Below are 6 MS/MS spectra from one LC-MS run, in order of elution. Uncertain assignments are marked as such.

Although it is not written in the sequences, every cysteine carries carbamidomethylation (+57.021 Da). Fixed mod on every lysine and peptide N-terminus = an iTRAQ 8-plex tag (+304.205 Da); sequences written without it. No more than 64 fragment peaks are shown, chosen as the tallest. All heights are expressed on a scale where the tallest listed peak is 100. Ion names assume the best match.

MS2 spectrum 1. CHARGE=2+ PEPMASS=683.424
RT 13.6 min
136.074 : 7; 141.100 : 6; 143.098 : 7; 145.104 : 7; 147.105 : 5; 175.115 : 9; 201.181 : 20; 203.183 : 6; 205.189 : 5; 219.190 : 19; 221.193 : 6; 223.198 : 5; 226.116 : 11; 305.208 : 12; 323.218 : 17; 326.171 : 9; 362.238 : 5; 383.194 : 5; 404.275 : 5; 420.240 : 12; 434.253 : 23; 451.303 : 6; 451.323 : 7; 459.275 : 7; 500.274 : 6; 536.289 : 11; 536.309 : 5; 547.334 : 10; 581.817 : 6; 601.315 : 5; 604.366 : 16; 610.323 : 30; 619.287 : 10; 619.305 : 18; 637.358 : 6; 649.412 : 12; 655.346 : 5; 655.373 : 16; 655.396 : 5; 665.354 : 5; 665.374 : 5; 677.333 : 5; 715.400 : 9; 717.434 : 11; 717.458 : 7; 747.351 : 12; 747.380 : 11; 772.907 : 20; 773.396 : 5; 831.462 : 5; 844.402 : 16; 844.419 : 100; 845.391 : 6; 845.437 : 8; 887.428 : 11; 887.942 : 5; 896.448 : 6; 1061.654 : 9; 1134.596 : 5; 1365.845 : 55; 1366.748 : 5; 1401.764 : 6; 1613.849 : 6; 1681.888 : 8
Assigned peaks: 451.32 = y1, 649.41 = y3, 434.25 = b1, 547.33 = b2, 604.37 = b3, 717.43 = b4, 1365.85 = p, 305.21 = tag ion
Sequence: ELGIPTK
Confidence in the match: 80%
Other candidates: EIGIPTK [5%]
The I/L forms fit the peaks equally well.

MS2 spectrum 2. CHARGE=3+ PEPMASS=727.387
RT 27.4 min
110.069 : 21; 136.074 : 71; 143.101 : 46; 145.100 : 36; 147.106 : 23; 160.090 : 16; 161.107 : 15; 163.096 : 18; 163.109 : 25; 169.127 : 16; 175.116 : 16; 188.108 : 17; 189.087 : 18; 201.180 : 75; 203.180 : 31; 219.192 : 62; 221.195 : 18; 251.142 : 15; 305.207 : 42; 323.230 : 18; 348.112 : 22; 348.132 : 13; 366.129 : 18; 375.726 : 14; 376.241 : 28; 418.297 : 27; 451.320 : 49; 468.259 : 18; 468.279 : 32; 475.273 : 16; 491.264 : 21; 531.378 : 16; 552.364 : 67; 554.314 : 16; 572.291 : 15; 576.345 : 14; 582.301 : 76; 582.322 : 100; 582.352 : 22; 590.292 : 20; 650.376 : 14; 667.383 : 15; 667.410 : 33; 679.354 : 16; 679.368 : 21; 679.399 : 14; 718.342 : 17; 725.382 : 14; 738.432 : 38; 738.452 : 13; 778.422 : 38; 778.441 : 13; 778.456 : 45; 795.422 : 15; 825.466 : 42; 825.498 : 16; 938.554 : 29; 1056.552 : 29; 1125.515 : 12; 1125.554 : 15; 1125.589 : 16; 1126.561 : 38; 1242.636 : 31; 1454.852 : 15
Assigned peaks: 451.32 = y1, 552.36 = y2, 738.43 = y4, 825.47 = y5, 938.55 = y6, 468.28 = b1, 582.32 = b2, 679.37 = b3, 778.44 = b4, 1242.64 = b8, 650.38 = y3-17, 1125.55 = b7-18, 366.13 = YDS internal, 136.07 = Y immonium
Sequence: YNPVYDSVISADTK
Confidence in the match: 99%
Calculated mass: 2179.1622 Da

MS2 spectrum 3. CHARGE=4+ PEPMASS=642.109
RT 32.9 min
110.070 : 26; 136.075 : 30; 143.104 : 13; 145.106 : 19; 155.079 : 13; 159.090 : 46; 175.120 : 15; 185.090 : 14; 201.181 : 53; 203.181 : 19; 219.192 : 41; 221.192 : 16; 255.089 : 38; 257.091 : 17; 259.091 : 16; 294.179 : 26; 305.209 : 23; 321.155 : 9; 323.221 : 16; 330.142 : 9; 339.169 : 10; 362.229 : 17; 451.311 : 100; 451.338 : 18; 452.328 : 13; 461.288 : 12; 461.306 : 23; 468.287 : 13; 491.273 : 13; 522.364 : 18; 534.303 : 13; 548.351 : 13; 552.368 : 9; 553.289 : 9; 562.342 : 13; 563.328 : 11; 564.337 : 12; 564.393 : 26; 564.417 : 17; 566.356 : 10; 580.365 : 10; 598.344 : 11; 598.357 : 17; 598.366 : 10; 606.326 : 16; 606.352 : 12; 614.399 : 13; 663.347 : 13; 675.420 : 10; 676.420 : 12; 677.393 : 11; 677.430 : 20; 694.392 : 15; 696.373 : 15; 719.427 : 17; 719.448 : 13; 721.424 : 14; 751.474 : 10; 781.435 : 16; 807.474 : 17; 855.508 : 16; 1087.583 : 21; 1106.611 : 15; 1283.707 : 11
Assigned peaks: 451.31 = y1, 564.39 = y2, 362.23 = b1, 461.31 = b2, 598.37 = b3, 855.51 = b6, 468.29 = y5-17^2+, 1087.58 = b8-18, 110.07 = H immonium, 136.08 = Y immonium, 159.09 = W immonium, 305.21 = tag ion
Sequence: GVHLSGYSPLGSPGTTWLK
Confidence in the match: 90%
Calculated mass: 2564.4212 Da

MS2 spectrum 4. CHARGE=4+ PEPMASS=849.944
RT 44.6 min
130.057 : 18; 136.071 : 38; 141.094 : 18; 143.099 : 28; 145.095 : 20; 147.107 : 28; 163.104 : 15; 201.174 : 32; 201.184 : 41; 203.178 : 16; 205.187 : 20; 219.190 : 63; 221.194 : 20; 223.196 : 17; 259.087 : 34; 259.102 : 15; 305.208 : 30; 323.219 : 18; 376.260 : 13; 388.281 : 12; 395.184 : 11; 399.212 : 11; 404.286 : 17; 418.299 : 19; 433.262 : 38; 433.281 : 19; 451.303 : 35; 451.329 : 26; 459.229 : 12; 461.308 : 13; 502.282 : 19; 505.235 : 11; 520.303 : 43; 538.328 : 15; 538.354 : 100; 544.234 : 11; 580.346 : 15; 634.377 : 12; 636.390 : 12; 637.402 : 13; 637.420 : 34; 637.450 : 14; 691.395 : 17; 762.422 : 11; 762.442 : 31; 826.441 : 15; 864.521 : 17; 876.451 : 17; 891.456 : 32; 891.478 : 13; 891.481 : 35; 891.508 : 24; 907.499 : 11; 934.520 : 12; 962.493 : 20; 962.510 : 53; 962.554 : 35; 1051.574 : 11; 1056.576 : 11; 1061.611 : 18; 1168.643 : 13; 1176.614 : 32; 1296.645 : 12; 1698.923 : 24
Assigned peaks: 451.33 = y1, 538.35 = y2, 637.42 = y3, 1168.64 = y15^2+, 433.28 = b1, 520.30 = b2, 762.42 = b4, 891.48 = b5, 962.51 = b6, 1176.61 = b8, 1056.58 = b14^2+, 934.52 = a6, 1698.92 = p^2+, 691.40 = KEE internal
Sequence: QSLEEAVDSSSLKEEYENLVSK
Confidence in the match: 90%
Calculated mass: 3395.8076 Da

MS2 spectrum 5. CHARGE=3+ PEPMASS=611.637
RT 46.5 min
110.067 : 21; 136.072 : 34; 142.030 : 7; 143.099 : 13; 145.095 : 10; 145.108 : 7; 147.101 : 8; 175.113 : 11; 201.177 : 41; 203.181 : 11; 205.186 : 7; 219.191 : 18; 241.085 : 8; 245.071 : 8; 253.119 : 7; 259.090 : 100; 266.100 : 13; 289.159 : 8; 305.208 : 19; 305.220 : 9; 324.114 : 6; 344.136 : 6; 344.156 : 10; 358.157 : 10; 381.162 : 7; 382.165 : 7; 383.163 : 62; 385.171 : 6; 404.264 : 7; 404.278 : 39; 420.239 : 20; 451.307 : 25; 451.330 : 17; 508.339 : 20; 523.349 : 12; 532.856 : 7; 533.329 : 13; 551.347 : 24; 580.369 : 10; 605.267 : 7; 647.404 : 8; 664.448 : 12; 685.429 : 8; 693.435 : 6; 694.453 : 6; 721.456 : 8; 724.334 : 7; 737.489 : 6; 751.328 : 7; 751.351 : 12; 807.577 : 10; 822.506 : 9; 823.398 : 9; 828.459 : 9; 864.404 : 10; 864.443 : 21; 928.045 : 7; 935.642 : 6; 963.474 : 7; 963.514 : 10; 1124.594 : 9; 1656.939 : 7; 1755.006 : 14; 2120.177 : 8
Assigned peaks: 253.12 = y2, 823.40 = y7, 404.28 = b1, 551.35 = b2, 721.46 = b4, 1124.59 = b7, 533.33 = b2-18, 523.35 = a2
Sequence: VFLGECNVDELYA
Confidence in the match: 90%
Calculated mass: 1831.8969 Da

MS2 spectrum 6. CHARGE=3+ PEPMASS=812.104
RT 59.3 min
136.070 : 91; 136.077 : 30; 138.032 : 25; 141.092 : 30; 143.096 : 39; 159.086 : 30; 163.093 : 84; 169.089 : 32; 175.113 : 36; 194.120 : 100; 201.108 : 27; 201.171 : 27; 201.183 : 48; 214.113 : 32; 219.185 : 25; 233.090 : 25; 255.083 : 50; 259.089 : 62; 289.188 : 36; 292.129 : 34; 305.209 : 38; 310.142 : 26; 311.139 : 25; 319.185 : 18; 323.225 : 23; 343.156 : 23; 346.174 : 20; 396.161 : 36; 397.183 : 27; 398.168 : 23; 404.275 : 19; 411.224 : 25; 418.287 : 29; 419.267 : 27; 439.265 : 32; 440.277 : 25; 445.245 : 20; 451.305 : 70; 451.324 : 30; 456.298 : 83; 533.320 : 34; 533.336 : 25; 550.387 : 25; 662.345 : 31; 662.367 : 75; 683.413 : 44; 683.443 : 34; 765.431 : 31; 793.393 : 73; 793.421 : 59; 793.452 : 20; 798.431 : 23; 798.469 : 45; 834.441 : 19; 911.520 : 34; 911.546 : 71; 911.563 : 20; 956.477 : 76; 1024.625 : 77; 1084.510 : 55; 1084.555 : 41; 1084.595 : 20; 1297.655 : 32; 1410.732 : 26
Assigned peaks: 456.30 = y4, 683.41 = y6, 798.43 = y7, 911.52 = y8, 1024.63 = y9, 533.32 = b2, 662.37 = b3, 793.39 = b4, 956.48 = b5, 1084.51 = b6, 1297.66 = b8, 1410.73 = b9, 439.27 = y4-17, 136.08 = Y immonium
Sequence: IDEMYQVNLILDNLPAIR
Confidence in the match: 99%
Calculated mass: 2433.3244 Da

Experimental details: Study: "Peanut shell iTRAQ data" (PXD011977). Organism: Arachis hypogaea. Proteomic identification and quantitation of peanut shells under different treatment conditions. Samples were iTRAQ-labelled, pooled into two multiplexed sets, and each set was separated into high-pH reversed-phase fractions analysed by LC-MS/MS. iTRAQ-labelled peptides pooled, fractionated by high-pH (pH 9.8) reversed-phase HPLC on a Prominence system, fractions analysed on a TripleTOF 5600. Sample details: run type: fraction series; material: shell; extract: high-pH reversed-phase peptide fraction; itraq channels: mixed treatment conditions. Proteolysis: trypsin. Instrument | TripleTOF 5600.